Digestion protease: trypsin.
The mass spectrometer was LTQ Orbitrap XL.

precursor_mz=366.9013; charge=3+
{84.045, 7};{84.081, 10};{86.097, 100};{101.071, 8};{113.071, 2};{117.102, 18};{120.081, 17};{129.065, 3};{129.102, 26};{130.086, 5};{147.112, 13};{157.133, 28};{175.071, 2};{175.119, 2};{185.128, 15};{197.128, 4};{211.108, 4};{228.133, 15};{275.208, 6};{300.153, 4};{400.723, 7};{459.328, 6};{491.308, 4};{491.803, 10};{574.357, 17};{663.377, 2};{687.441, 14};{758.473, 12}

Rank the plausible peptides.
- VQLALDALKK, probability 99%

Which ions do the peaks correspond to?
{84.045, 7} [Imm-Q-NH3];{84.081, 10} [Imm-K-NH3];{86.097, 100} [Imm-L/I];{101.071, 8} [Imm-Q];{113.071, 2} [unknown];{117.102, 18} [unknown];{120.081, 17} [unknown];{129.065, 3} [unknown];{129.102, 26} [y(1)-H2O];{130.086, 5} [y(1)-NH3];{147.112, 13} [y(1)];{157.133, 28} [int. LA-CO];{175.071, 2} [unknown];{175.119, 2} [unknown];{185.128, 15} [int. LA];{197.128, 4} [unknown];{211.108, 4} [b(2)-NH3];{228.133, 15} [b(2)];{275.208, 6} [y(2)];{300.153, 4} [int. ALD];{400.723, 7} [unknown];{459.328, 6} [y(4)];{491.308, 4} [y(9)-H2O++];{491.803, 10} [y(9)-NH3++];{574.357, 17} [y(5)];{663.377, 2} [unknown];{687.441, 14} [y(6)];{758.473, 12} [y(7)]

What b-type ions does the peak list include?
b2.

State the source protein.
Tryptophan 2-monooxygenase (davB, Q88QV1), residues 434 to 443.

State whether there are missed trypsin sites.
1 (after K9).

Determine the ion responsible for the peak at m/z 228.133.
m/z 228.133: b(2), the first 2 residues (VQ), charge 1+.